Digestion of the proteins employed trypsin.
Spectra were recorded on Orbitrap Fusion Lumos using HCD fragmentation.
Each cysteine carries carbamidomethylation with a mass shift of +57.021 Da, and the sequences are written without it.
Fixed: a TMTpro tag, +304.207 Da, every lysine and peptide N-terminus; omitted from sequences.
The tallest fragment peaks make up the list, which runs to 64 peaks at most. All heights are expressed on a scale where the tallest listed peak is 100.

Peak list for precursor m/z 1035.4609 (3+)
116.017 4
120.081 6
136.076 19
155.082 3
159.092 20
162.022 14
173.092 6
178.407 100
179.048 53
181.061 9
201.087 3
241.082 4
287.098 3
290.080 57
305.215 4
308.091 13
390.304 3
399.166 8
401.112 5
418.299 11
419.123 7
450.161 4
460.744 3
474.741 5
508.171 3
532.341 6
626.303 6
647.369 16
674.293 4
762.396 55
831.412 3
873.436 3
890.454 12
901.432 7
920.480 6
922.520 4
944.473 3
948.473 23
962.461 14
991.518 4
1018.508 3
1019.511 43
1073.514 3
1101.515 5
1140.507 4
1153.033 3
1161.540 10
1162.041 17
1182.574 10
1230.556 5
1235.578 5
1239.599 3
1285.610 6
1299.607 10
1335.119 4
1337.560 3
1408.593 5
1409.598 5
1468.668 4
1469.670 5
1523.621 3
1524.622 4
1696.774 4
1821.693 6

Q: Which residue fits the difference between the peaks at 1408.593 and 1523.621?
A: The gap is 115.028, which matches aspartate (D), residue mass 115.027.

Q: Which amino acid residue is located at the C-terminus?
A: The residue is cysteine (C).

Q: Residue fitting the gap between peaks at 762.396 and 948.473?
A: The match is tryptophan (W): gap 186.077, residue mass 186.079.

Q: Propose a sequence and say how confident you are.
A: LNDDWAYGNDLDARPWDFQAEEC (firm, 99%)

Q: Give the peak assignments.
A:
immonium F	120.081
immonium Y	136.076
immonium W	159.092
int AE-CO	173.092
y1	179.048
int AE	201.087
int GND	287.098
y2-H2O	290.080
whole tag	305.215
y2	308.091
a1	390.304
int PWD	399.166
b1	418.299
y3-H2O	419.123
int YGND	450.161
y4	508.171
b2	532.341
b3	647.369
int PWDFQ	674.293
b4	762.396
a5	920.480
b5	948.473
b14 2+	962.461
a6	991.518
b6	1019.511
b17-NH3 2+	1153.033
b17 2+	1161.540
b17 2+ isotope	1162.041
b7	1182.574
b8	1239.599
y10	1337.560
y11	1408.593
y11 isotope	1409.598
b10	1468.668
b10 isotope	1469.670
y12	1523.621
y12 isotope	1524.622
b12	1696.774

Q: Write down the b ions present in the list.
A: b1, b2, b3, b4, b5, b6, b7, b8, b10, b12, b14 and b17.

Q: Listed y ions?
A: y1, y2, y4, y10, y11 and y12.